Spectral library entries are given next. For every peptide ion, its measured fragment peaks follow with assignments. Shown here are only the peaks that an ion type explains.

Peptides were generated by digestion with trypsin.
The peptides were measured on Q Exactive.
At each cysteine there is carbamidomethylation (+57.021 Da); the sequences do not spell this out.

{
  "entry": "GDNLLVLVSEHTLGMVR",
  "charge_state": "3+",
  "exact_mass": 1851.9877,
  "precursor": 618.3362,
  "mz_array": [173.056,175.119,185.165,199.180,200.140,213.160,227.176,228.135,259.104,269.089,270.073,287.099,326.244,341.219,372.187,400.183,453.208,455.190,462.250,496.241,555.791,575.333,670.873,676.382,795.428,813.441,942.481,1011.507,1029.519,1110.568,1128.586,1223.657,1241.665,1340.735],
  "intensity_array": [5,7,20,1,6,28,3,3,2,4,2,19,7,3,9,8,1,1,12,2,3,14,10,36,12,49,17,11,100,2,56,7,39,2],
  "assignment": ["b2+","y1+","LV-CO internal","LL-CO internal","NL-CO internal","LV internal","LL internal","NL internal","a3+","b3-H2O+","b3-NH3+","b3+","LLV internal","NLL internal","a4+","b4+","VSEH internal","SEHT internal","y4+","b5-NH3+","y10-H2O++","y5+","y12++","y6+","y7-H2O+","y7+","y8+","y9-H2O+","y9+","y10-H2O+","y10+","y11-H2O+","y11+","y12+"]
}
Estimated probability: 99%

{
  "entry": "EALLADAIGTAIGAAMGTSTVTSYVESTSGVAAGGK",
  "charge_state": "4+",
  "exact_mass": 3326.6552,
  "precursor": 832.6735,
  "mz_array": [261.156,296.161,300.155,314.171,332.193,403.230,409.245,480.283,498.292,559.321,595.310,646.352,666.347,684.359,747.398,797.440,834.434,937.504,955.500,963.475,1008.534,1026.542,1062.544,1225.603,1312.632,1413.688,1415.680],
  "intensity_array": [25,6,6,25,27,38,18,15,5,36,8,40,12,25,24,17,75,5,9,100,34,14,59,22,27,48,8],
  "assignment": ["y3+","b3-H2O+","LAD internal","b3+","y4+","y5+","b4-H2O+","b5-H2O+","b5+","y7+","b6-H2O+","y8+","b7-H2O+","b7+","y9+","b8+","y10+","b10-H2O+","b10+","y11+","b11-H2O+","b11+","y12+","y13+","y14+","y15+","y31++"]
}
Estimated probability: 99%

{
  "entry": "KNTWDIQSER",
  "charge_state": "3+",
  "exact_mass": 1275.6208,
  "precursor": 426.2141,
  "mz_array": [101.071,102.055,159.091,175.119,226.119,243.145,251.124,304.162,391.194,501.244,502.225,519.254,627.289,628.273,632.343,645.299],
  "intensity_array": [15,8,9,93,9,10,10,8,88,15,68,95,12,11,13,100],
  "assignment": ["immonium Q","immonium E","immonium W","y1+","b2-NH3+","b2+","y4-H2O++","y2+","y3+","y4-H2O+","y4-NH3+","y4+","b5-H2O+","b5-NH3+","y5+","b5+"]
}
Estimated probability: 99%

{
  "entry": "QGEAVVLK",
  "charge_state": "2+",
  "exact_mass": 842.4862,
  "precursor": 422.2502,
  "mz_array": [72.081,84.045,84.081,86.097,101.071,102.055,129.102,130.087,147.113,158.093,169.061,260.197,270.181,298.103,359.265,368.156,369.140,458.337,467.225,529.371,566.293],
  "intensity_array": [44,21,31,100,12,20,36,28,53,6,10,26,5,19,24,7,16,10,26,14,32],
  "assignment": ["immonium V","immonium E-H2O","immonium K-NH3","immonium L/I","a1+","immonium E","y1-H2O+","y1-NH3+","y1+","a2+","b2-NH3+","y2+","AVV internal","b3-NH3+","y3+","b4-H2O+","b4-NH3+","y4+","b5-H2O+","y5+","b6-H2O+"]
}
Estimated probability: 99%

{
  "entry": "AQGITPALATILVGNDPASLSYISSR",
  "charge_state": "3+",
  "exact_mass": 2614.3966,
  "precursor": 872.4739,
  "mz_array": [183.074,200.103,201.123,256.130,257.125,282.182,342.214,349.183,353.219,370.209,454.263,462.269,471.258,567.351,625.332,639.344,712.363,752.430,805.456,823.471,825.447,906.505,912.480,924.514,983.517,1019.590,1020.578,1062.560,1080.569,1132.677,1195.603,1309.640,1349.631,1366.657,1448.710,1465.727,1578.820],
  "intensity_array": [4,10,1,1,8,3,1,7,2,4,2,4,1,1,5,2,16,5,1,2,9,11,14,5,7,4,1,1,100,1,6,7,6,44,2,14,7],
  "assignment": ["b2-NH3+","b2+","SL internal","PAS internal","b3+","PAL internal","a4+","y3+","PALA internal","b4+","PALAT internal","y4+","b5+","PALATI internal","y5+","b7+","y6+","b8+","b9-H2O+","b9+","y7+","b10-H2O+","y8+","b10+","y9+","b11-H2O+","b11-NH3+","y10-H2O+","y10+","b12-H2O+","y11+","y12+","y13-NH3+","y13+","y14-NH3+","y14+","y15+"]
}
Estimated probability: 99%

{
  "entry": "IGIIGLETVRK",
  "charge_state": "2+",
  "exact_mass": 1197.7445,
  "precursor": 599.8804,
  "mz_array": [84.044,84.081,86.097,102.055,129.102,130.086,143.118,147.113,171.113,199.181,201.123,215.139,227.176,243.135,256.202,284.197,303.214,341.219,402.283,426.309,454.303,503.330,614.362,632.374,745.458,784.471,785.453,802.479,898.539,915.563,1028.643,1085.669,1198.753],
  "intensity_array": [2,5,77,2,8,2,5,3,11,5,2,1,1,1,2,21,2,5,2,2,2,9,2,15,13,2,4,100,1,60,5,20,4],
  "assignment": ["immonium E-H2O","immonium K-NH3","immonium L/I","immonium E","y1-H2O+","y1-NH3+","a2+","y1+","b2+","II-CO internal","TV internal","LE-CO internal","II internal","LE internal","a3+","b3+","y2+","GIIG internal","y3+","a5+","b5+","y4+","y5-H2O+","y5+","y6+","y7-H2O+","y7-NH3+","y7+","y8-NH3+","y8+","y9+","y10+","p+"]
}
Estimated probability: 99%